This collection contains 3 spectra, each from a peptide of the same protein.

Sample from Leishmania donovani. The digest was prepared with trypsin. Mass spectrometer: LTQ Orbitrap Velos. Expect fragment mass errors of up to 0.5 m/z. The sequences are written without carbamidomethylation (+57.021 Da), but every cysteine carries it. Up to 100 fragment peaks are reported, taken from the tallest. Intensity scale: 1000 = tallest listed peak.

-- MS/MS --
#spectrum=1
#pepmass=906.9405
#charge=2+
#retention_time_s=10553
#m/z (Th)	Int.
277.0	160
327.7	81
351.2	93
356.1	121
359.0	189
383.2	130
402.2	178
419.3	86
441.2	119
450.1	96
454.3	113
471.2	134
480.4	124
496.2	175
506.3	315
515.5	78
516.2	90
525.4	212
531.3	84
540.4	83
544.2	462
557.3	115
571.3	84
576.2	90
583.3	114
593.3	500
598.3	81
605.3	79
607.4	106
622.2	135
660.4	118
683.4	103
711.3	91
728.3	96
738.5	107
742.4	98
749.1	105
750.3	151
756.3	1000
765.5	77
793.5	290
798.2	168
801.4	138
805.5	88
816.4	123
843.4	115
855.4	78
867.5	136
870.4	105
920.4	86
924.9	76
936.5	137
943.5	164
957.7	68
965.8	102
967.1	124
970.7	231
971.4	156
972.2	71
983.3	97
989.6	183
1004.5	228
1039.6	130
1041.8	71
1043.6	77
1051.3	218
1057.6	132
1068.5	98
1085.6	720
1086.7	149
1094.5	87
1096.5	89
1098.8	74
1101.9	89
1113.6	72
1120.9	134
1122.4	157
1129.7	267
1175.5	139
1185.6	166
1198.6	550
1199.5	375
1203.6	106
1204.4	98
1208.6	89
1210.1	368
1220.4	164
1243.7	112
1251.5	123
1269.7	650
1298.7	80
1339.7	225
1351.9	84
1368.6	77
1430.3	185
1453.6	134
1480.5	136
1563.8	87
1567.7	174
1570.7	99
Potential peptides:
1. GWDNAALDTIYSSMLR | secure, 99%
Explained peaks:
402.2 → y3-NH3
419.3 → y3
506.3 → y4
516.2 → a5
544.2 → b5
576.2 → y5-NH3
593.3 → y5
598.3 → b6-NH3
711.3 → b7-NH3
728.3 → b7
756.3 → y6
843.4 → b8
1039.6 → b10-H2O
1057.6 → b10
1068.5 → y9-NH3
1085.6 → y9
1086.7 → y9 isotope
1198.6 → y10
1199.5 → y10 isotope
1203.6 → b11-NH3
1204.4 → b11-NH3 isotope
1269.7 → y11

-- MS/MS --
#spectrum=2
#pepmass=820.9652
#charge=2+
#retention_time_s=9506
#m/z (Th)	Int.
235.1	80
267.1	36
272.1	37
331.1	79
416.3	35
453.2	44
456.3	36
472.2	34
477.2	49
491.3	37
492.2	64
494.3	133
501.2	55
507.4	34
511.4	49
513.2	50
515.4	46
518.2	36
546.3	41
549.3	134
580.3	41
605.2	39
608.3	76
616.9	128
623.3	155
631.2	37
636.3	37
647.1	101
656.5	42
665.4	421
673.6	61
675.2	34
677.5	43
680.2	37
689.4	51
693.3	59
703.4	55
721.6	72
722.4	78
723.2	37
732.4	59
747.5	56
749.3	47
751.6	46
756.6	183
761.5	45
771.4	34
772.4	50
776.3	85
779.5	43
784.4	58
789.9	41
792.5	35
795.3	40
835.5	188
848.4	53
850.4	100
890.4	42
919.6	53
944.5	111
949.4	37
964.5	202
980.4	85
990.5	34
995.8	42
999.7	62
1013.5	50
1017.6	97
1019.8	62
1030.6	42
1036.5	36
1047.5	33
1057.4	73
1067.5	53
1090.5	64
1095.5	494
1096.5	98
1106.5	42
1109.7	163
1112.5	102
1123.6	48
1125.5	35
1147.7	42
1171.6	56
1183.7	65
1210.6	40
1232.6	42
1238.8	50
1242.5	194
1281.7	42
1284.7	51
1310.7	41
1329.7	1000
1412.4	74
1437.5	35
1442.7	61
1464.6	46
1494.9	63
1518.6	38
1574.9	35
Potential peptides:
1. VVIPHMELVEYLAK | secure, 99%
Explained peaks:
331.1 → y3
477.2 → y4-NH3
494.3 → y4
546.3 → b5
616.9 → y10²⁺
623.3 → y5
665.4 → y11²⁺
677.5 → b6
722.4 → y6
771.4 → y13²⁺
835.5 → y7
919.6 → b8
964.5 → y8
990.5 → a9
1095.5 → y9
1096.5 → y9 isotope
1147.7 → b10
1232.6 → y10
1310.7 → b11
1329.7 → y11
1442.7 → y12
1494.9 → b13

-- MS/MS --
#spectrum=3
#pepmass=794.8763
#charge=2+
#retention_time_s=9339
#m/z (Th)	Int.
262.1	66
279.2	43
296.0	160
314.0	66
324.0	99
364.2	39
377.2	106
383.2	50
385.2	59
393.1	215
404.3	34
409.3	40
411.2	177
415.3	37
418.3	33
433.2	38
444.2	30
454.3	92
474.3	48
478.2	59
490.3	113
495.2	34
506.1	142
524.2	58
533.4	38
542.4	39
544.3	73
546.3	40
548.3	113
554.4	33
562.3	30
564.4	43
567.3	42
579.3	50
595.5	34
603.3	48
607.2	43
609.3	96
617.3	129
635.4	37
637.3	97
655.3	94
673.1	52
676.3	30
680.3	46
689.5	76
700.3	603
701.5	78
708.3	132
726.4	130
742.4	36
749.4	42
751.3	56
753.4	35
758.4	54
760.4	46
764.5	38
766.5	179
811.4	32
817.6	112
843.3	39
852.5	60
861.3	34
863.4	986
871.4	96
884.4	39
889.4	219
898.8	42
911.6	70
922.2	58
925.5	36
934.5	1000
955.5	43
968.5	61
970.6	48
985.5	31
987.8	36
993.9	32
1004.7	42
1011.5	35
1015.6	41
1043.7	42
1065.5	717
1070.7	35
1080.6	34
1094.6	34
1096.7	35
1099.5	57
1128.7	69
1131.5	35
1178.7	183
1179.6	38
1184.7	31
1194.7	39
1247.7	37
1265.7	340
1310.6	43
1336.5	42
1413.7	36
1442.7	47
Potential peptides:
1. CYSLMAYPILDDK | secure, 99%
Explained peaks:
262.1 → y2
296.0 → a2
324.0 → b2
377.2 → y3
383.2 → a3
393.1 → b3-H2O
411.2 → b3
490.3 → y4
506.1 → b4-H2O
524.2 → b4
533.4 → y9²⁺
603.3 → y5
637.3 → b5-H2O
655.3 → b5
700.3 → y6
701.5 → y6 isotope
708.3 → b6-H2O
726.4 → b6
863.4 → y7
871.4 → b7-H2O
889.4 → b7
934.5 → y8
1065.5 → y9
1099.5 → b9
1178.7 → y10
1179.6 → y10 isotope
1184.7 → a10
1194.7 → b10-H2O
1247.7 → y11-H2O
1265.7 → y11
1442.7 → b12

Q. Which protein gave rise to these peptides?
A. Cytochrome c oxidase subunit V, putative (CGC20_5300, A0A3Q8IDX4).

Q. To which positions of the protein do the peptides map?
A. GWDNAALDTIYSSMLR (22-37), CYSLMAYPILDDK (92-104), VVIPHMELVEYLAK (130-143).

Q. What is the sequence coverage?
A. They cover 43 of 196 residues (22%).